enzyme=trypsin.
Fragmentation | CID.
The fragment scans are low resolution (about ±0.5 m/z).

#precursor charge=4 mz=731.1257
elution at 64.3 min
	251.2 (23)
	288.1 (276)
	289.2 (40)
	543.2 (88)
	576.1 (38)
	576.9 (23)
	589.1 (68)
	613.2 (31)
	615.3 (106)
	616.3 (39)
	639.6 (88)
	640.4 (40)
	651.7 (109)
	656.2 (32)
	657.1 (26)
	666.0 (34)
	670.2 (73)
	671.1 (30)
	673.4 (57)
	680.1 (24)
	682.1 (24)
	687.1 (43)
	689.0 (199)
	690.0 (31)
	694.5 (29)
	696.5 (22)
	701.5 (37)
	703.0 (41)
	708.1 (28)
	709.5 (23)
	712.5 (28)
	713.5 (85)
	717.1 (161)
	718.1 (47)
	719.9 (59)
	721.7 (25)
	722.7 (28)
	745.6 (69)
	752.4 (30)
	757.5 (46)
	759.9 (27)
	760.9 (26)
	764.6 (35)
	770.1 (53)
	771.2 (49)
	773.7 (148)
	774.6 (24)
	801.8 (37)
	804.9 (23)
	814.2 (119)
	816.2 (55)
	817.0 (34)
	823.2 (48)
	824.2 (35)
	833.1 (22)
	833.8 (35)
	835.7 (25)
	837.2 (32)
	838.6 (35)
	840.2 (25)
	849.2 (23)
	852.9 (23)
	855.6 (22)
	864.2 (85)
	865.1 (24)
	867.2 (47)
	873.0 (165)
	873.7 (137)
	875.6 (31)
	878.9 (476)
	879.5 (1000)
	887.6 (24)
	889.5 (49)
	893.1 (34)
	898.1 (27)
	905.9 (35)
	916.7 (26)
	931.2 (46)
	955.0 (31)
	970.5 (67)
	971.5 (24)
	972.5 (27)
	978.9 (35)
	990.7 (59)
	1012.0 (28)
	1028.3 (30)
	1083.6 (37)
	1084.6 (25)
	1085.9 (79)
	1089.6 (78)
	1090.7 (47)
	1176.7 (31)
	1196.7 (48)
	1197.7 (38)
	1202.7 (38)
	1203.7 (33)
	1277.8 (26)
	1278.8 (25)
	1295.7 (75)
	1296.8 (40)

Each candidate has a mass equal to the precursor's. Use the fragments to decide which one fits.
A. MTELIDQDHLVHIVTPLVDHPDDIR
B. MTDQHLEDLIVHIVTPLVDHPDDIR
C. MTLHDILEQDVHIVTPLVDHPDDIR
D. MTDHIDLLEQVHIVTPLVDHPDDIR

Which one? B, MTDQHLEDLIVHIVTPLVDHPDDIR. Matched b and y fragment ions: 34 for A, 37 for B, 32 for C and 31 for D.

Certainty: near certain
Interpreted peaks:
- 288.1: y2
- 543.2: y14+++ or b14-H2O+++
- 613.2: b5
- 615.3: y5
- 616.3: y5 isotope
- 639.6: y11++ or b11-H2O++
- 651.7: y17+++
- 689.0: y12++
- 717.1: b12++
- 752.4: y6
- 773.7: b13++
- 814.2: y14++ or b14-H2O++
- 873.0: b23-H2O+++ or b15++
- 878.9: b23+++
- 970.5: b8
- 971.5: b8 isotope
- 1083.6: b9
- 1084.6: b9 isotope
- 1176.7: y10
- 1196.7: b10
- 1197.7: b10 isotope
- 1295.7: b11
- 1296.8: b11 isotope